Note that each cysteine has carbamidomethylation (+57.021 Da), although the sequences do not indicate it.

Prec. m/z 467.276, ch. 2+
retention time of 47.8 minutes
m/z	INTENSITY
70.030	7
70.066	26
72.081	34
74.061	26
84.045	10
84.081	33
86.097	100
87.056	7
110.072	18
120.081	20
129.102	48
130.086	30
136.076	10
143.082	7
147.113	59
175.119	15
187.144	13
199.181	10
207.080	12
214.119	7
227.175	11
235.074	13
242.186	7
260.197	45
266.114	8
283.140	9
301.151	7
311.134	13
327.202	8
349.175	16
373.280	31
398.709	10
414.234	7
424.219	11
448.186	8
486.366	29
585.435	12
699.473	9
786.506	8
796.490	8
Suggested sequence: M[Oxidation]SNVLLLK
Confidence: firm
PTMs: oxidation on M1
Formula: C41H76N10O12S
Backbone bonds with an ion: 7 of 7
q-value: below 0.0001
Neutral mass: 932.537 Da
Stretches of unproven order: none
Interpreted peaks: 86.097 is immonium L/I, 147.113 is y1, 129.102 is y1-H2O, 260.197 is y2, 72.081 is immonium V, 84.081 is immonium K-NH3, 373.280 is y3, 130.086 is y1-NH3, 486.366 is y4, 235.074 is b2, 207.080 is a2, 585.435 is y5, 227.175 is internal-LL, 199.181 is internal-LL-CO, 699.473 is y6, 283.140 is internal-SNV-H2O, 448.186 is b4, 786.506 is y7, 327.202 is internal-NVL, 242.186 is y2-H2O, 87.056 is immonium N, 301.151 is internal-SNV, 214.119 is internal-NV, 414.234 is internal-SNVL

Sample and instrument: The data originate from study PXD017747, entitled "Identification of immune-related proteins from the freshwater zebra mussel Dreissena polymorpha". organism=Dreissena polymorpha. Digestion: trypsin. Tandem mass spectra were obtained on Q Exactive HF.